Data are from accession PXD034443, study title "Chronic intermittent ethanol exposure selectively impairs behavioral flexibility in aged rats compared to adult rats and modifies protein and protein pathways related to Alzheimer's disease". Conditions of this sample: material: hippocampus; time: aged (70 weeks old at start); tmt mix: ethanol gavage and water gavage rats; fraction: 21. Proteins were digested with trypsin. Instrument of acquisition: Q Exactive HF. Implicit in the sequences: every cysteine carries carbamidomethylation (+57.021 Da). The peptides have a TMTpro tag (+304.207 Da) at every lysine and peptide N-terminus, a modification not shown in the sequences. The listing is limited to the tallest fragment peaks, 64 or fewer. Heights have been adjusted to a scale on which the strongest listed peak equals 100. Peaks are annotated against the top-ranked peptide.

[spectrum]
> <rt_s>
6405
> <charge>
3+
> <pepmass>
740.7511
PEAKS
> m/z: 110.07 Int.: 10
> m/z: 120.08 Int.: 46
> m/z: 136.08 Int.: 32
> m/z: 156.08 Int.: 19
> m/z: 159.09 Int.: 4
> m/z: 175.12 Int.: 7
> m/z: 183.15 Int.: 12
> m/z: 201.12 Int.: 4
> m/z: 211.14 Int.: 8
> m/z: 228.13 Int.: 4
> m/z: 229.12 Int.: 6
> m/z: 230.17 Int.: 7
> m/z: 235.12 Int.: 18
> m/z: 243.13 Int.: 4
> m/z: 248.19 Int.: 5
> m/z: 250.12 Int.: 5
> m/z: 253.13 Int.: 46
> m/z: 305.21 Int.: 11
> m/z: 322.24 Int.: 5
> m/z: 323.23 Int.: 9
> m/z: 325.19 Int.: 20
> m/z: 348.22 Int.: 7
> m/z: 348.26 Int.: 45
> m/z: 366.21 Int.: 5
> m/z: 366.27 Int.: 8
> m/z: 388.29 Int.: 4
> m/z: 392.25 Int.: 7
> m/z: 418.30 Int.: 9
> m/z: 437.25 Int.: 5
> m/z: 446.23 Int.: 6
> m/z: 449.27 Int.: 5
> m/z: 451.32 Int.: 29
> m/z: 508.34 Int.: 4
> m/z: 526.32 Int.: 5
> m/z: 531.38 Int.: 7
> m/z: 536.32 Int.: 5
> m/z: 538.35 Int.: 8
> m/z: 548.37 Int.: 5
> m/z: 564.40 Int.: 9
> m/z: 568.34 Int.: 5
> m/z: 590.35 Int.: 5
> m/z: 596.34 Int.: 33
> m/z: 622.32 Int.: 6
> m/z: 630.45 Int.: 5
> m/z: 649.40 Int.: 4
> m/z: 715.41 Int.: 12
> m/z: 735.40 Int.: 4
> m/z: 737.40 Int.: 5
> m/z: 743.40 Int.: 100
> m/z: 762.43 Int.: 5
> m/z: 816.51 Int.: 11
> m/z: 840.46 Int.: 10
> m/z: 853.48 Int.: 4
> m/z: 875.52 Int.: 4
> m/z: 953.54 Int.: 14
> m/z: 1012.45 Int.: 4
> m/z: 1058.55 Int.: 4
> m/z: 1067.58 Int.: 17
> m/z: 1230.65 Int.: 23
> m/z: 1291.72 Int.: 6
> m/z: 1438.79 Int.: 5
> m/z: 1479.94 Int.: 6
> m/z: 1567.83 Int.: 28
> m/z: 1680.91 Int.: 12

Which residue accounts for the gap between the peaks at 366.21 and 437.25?
The match is alanine (A): gap 71.04, residue mass 71.04.

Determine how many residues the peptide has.
Number of residues: 17.

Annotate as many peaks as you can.
156.08 y1 +H | 253.13 y2 +P | 366.21 y3 +L | 437.25 y4 +A | 536.32 y5 +V | 649.40 y6 +L | 392.25 b1 +S | 449.27 b2 +G | 596.34 b3 +F | 743.40 b4 +F | 840.46 b5 +P | 953.54 b6 +I | 1067.58 b7 +N | 1230.65 b8 +Y | 235.12 y2-H2O | 568.34 a3 | 715.41 a4 | 183.15 int PI-CO | 201.12 int VE-CO | 211.14 int PI | 228.13 int IN | 229.12 int VE | 243.13 int EI | 325.19 int PIN | 110.07 immonium H | 120.08 immonium F | 136.08 immonium Y | 305.21 cleaved tag

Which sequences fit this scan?
SGFFPINYVEILVALPH
ID confidence: 0.99

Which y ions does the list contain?
y1, y2, y3, y4, y5 and y6.

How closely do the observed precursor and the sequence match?
By calculation the m/z is 740.7511, which means an error of 0.0 ppm.

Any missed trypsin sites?
Missed sites: 0.